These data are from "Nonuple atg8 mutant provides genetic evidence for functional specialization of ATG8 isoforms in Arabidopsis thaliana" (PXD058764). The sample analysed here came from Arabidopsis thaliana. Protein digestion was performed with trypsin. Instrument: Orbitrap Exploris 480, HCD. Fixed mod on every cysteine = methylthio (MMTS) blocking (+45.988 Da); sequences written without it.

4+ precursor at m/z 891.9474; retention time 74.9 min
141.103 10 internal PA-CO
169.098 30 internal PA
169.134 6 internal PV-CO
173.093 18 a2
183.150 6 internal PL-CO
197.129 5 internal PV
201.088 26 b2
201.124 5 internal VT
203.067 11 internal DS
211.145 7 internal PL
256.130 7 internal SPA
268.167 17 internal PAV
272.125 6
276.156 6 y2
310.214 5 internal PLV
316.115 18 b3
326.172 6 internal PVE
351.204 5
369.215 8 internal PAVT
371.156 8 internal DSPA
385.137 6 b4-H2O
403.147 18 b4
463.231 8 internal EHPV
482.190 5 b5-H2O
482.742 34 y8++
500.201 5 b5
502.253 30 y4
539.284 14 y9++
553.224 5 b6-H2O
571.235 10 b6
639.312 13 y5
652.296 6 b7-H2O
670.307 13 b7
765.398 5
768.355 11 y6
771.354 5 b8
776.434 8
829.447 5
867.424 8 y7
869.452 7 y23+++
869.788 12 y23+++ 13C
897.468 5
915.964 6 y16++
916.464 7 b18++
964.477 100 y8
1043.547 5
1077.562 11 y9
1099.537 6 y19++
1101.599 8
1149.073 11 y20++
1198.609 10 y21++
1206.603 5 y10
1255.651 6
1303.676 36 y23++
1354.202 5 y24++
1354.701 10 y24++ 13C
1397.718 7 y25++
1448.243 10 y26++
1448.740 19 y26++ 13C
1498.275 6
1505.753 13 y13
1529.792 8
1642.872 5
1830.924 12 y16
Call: AEDSPAVTSTPLVVTEHPVEPTTELPVEHPEEK
Chance of being right: 99%
Formula: C156H246N38O57 | Calculated mass: 3563.7519 Da | Mass error: +2.4 ppm | Share of listed intensity explained: 90% | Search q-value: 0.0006 | From protein: Dehydrin COR47 (COR47, P31168) | Position in protein: 202-234 | Residues the ladder does not order: A1-E2, P11-L12, T15-H17, V19-E20, P21-T23, P30-E31, E32-K33